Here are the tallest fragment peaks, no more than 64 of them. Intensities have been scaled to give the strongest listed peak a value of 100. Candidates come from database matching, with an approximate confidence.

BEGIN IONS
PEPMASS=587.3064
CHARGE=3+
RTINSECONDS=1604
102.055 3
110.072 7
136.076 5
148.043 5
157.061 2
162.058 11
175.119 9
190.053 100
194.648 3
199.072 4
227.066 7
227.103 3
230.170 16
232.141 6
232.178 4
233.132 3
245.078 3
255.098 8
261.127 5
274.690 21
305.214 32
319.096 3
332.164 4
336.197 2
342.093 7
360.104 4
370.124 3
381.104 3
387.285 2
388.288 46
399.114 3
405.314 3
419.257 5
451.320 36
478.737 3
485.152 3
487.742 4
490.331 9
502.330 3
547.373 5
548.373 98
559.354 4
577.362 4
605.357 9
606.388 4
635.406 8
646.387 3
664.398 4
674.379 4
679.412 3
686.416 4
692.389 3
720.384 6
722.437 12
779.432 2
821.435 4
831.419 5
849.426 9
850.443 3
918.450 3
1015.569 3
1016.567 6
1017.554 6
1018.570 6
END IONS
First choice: (+42.01)-M(+15.99)EDDGK(+304.21)SSPK(+304.21)
ID confidence: confident
Calculated monoisotopic mass: 1758.8955 Da; Error: +1.1 ppm; Explained intensity: 65%; Stretches of unproven order: G5-K6
Ions assigned: y1 451.320, y2 548.373, y2^2 274.690, y3 635.406, y4 722.437, y6^2 606.388, b1 190.053, b2 319.096, b2-64 255.098, b3-64 370.124, b4-64 485.152, a1 162.058, int ED-18 227.066, int ED 245.078, int EDD-18 342.093, int EDD 360.104, int GK(+304.21) 490.331, int GK(+304.21)S-18 559.354, int GK(+304.21)S 577.362, int DGK(+304.21) 605.357, int GK(+304.21)SS 664.398, int DGK(+304.21)S 692.389, int DDGK(+304.21) 720.384, immonium E 102.055, tag ion 305.214

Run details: The biological material was derived from Arabidopsis thaliana. Sample conditions: material: seedlings; medium: MS solid medium. Digestion was done with trypsin. Setup: Q Exactive HF, HCD.